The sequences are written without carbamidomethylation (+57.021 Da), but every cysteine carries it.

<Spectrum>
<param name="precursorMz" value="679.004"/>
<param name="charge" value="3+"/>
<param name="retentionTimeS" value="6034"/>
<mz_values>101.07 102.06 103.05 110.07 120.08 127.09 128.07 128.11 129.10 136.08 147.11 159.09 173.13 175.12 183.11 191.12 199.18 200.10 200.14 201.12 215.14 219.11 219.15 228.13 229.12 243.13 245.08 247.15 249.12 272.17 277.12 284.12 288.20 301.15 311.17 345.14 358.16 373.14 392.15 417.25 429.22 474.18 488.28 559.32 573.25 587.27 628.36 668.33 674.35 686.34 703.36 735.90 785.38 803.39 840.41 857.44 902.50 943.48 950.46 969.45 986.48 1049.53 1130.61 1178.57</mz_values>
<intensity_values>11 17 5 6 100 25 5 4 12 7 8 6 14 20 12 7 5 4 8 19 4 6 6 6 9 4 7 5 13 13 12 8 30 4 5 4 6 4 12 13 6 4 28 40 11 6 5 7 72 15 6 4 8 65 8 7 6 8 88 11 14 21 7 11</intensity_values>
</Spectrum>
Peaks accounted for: imm Q at 101.07, imm E at 102.06, imm F at 120.08, a2 at 173.13, y1 at 175.12, b2-H2O at 183.11, b2 at 201.12, int EL-CO at 215.14, int VF-CO at 219.15, int EV at 229.12, int EL at 243.13, int DE at 245.08, int VF at 247.15, int FE-CO at 249.12, int FE at 277.12, y2 at 288.20, int K[+43.0058]E at 301.15, b3-H2O at 311.17, int TQD at 345.14, int DEL at 358.16, int QDE at 373.14, int FED at 392.15, y3 at 417.25, b7^2 at 429.22, int TQDE at 474.18, y4 at 488.28, y5 at 559.32, b5 at 573.25, b6-H2O at 668.33, y6 at 674.35, b6 at 686.34, y7-H2O at 785.38, y7 at 803.39, b7-NH3 at 840.41, b7 at 857.44, y8 at 950.46, b8-NH3 at 969.45, b8 at 986.48, y9 at 1049.53, y10 at 1178.57
Proposed sequence: VTQDELK[+43.0058]EVFEDAAEIR
Estimated probability: 99%
Alternatives: none found
Chemical formula: C87H139N23O33
Theoretical neutral mass: 2033.9906 Da
Share of listed intensity explained: 81%
Cleavages seen: 13 of 16
Precursor neutral mass: 2033.990 Da
Order taken from the database: V1-T2, Q3-E5

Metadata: Sampled organism(s): Homo sapiens. Conditions of this sample: material: bladder tissue; method: LC-MS/MS, Q Exactive HF. Protease: trypsin. Fragmentation used: HCD.